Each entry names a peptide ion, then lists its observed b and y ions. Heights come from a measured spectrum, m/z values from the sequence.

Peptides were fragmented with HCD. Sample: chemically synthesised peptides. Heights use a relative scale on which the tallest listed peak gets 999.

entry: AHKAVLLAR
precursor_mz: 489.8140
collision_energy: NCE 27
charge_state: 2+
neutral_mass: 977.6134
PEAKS
175.119:111 [y1]
209.103:999 [b2]
246.156:43 [y2]
337.198:114 [b3]
359.240:48 [y3]
385.766:126 [y7^2]
408.235:119 [b4]
454.295:340 [y8^2]
571.393:161 [y5]
642.430:663 [y6]
770.525:930 [y7]
//

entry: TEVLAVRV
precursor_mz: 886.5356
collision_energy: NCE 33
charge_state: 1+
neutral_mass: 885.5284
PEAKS
231.098:597 [b2]
274.187:154 [y2]
330.166:999 [b3]
373.256:89 [y3]
443.250:367 [b4]
444.293:86 [y4]
514.287:577 [b5]
557.377:255 [y5]
613.356:133 [b6]
656.445:841 [y6]
769.457:387 [b7]
785.488:48 [y7]
//

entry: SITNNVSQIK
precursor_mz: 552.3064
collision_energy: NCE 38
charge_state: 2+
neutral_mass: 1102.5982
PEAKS
147.113:700 [y1]
201.123:774 [b2]
260.197:436 [y2]
302.171:81 [b3]
388.255:139 [y3]
475.287:999 [y4]
530.257:25 [b5]
574.356:273 [y5]
629.325:20 [b6]
688.399:412 [y6]
802.442:315 [y7]
903.489:931 [y8]
//

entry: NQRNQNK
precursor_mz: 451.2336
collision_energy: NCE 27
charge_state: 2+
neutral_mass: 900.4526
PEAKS
147.113:631 [y1]
243.109:307 [b2]
261.156:512 [y2]
321.159:76 [b5^2]
330.183:29 [y5^2]
378.181:143 [b6^2]
389.214:39 [y3]
394.212:314 [y6^2]
399.210:787 [b3]
503.257:145 [y4]
513.253:290 [b4]
641.311:879 [b5]
659.358:458 [y5]
755.354:999 [b6]
787.417:113 [y6]
//

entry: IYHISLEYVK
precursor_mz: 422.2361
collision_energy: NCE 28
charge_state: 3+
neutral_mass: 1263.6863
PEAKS
147.113:282 [y1]
205.126:15 [y3^2]
207.610:10 [b3^2]
246.181:165 [y2]
269.647:3 [y4^2]
277.155:7 [b2]
307.668:59 [b5^2]
326.189:19 [y5^2]
369.705:5 [y6^2]
409.245:272 [y3]
414.214:515 [b3]
426.247:5 [y7^2]
428.732:12 [b7^2]
494.777:501 [y8^2]
527.298:74 [b4]
538.287:308 [y4]
559.798:8 [b9^2]
576.308:999 [y9^2]
614.330:192 [b5]
651.371:154 [y5]
727.414:36 [b6]
738.403:403 [y6]
851.487:560 [y7]
856.456:57 [b7]
988.546:17 [y8]
1019.520:19 [b8]
//

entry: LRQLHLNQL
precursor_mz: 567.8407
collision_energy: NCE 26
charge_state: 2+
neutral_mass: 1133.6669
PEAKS
132.102:12 [y1]
260.160:137 [y2]
270.192:36 [b2]
324.701:80 [b5^2]
374.203:181 [y3]
381.243:72 [b6^2]
398.251:38 [b3]
438.264:413 [b7^2]
487.287:89 [y4]
502.293:999 [b8^2]
511.335:169 [b4]
624.346:138 [y5]
648.394:381 [b5]
737.430:17 [y6]
761.478:419 [b6]
865.489:16 [y7]
875.521:252 [b7]
//

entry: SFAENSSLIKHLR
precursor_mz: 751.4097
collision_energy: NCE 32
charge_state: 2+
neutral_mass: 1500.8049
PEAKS
175.119:428 [y1]
235.108:999 [b2]
288.203:266 [y2]
306.145:520 [b3]
425.262:651 [y3]
433.782:37 [y7^2]
435.187:147 [b4]
477.298:147 [y8^2]
534.320:260 [y9^2]
549.230:85 [b5]
553.357:720 [y4]
598.841:278 [y10^2]
634.359:600 [y11^2]
636.262:44 [b6]
666.441:487 [y5]
707.894:166 [y12^2]
779.525:350 [y6]
866.557:495 [y7]
953.589:632 [y8]
1067.632:921 [y9]
1196.675:510 [y10]
1267.712:550 [y11]
1327.700:51 [b12]
//

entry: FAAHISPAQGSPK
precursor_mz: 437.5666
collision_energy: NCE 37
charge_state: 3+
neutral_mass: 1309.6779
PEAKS
147.113:194 [y1]
214.108:21 [b4^2]
219.113:111 [b2]
244.166:999 [y2]
270.650:11 [b5^2]
314.166:51 [b6^2]
331.198:152 [y3]
342.687:70 [y7^2]
362.692:68 [b7^2]
388.219:186 [y4]
427.209:415 [b4]
462.240:83 [b9^2]
511.275:10 [y10^2]
516.278:194 [y5]
534.267:12 [b11^2]
540.293:136 [b5]
582.312:36 [y12^2]
587.315:216 [y6]
627.325:285 [b6]
684.367:247 [y7]
724.378:20 [b7]
771.400:197 [y8]
795.415:36 [b8]
884.484:85 [y9]
//

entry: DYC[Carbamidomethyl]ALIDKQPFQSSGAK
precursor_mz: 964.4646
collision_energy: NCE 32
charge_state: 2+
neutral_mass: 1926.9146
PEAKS
147.113:161 [y1]
218.150:47 [y2]
275.171:114 [y3]
279.098:165 [b2]
362.203:126 [y4]
439.128:396 [b3]
449.235:242 [y5]
510.165:596 [b4]
577.294:117 [y6]
623.249:390 [b5]
653.344:53 [y12^2]
709.886:57 [y13^2]
724.362:53 [y7]
736.333:75 [b6]
745.404:39 [y14^2]
821.415:999 [y8]
825.419:124 [y15^2]
906.951:100 [y16^2]
949.474:160 [y9]
1077.569:265 [y10]
1107.514:137 [b9]
1192.596:551 [y11]
1305.680:333 [y12]
1418.764:142 [y13]
1489.801:96 [y14]
//

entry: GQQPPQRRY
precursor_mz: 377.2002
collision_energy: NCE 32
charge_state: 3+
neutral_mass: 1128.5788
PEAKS
182.081:14 [y1]
186.087:206 [b2]
311.675:11 [y4^2]
314.146:14 [b3]
338.182:38 [y2]
360.201:245 [y5^2]
408.727:999 [y6^2]
472.757:327 [y7^2]
622.342:8 [y4]
719.395:75 [y5]
816.448:7 [y6]
//

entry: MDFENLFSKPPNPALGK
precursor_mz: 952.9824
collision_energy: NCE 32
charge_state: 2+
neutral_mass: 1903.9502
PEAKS
147.113:56 [y1]
204.134:183 [y2]
247.075:191 [b2]
317.218:161 [y3]
388.255:36 [y4]
394.143:128 [b3]
485.308:251 [y5]
523.186:79 [b4]
599.351:25 [y6]
634.872:14 [y12^2]
637.229:86 [b5]
691.893:45 [y13^2]
696.404:76 [y7]
750.313:146 [b6]
756.414:26 [y14^2]
793.457:999 [y8]
829.949:31 [y15^2]
887.462:17 [y16^2]
897.381:26 [b7]
921.552:122 [y9]
984.413:17 [b8]
1008.584:242 [y10]
1112.508:20 [b9]
1155.652:278 [y11]
1268.736:63 [y12]
1382.779:57 [y13]
1420.657:24 [b12]
//

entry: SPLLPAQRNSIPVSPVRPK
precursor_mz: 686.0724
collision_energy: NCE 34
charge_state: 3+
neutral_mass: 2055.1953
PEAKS
147.113:29 [y1]
185.092:124 [b2]
244.166:22 [y2]
298.176:351 [b3]
298.698:10 [y5^2]
342.214:6 [y6^2]
411.260:93 [b4]
440.274:52 [y8^2]
489.280:11 [b9^2]
499.335:5 [y4]
532.796:25 [b10^2]
579.350:12 [b6]
596.388:60 [y5]
675.404:12 [y12^2]
683.420:119 [y6]
739.434:60 [y13^2]
774.952:24 [y14^2]
782.488:35 [y7]
823.478:999 [y15^2]
863.510:10 [b8]
879.541:302 [y8]
880.021:135 [y16^2]
936.562:100 [y17^2]
992.625:6 [y9]
1064.585:36 [b10]
1079.657:11 [y10]
1177.669:49 [b11]
1193.700:11 [y11]
//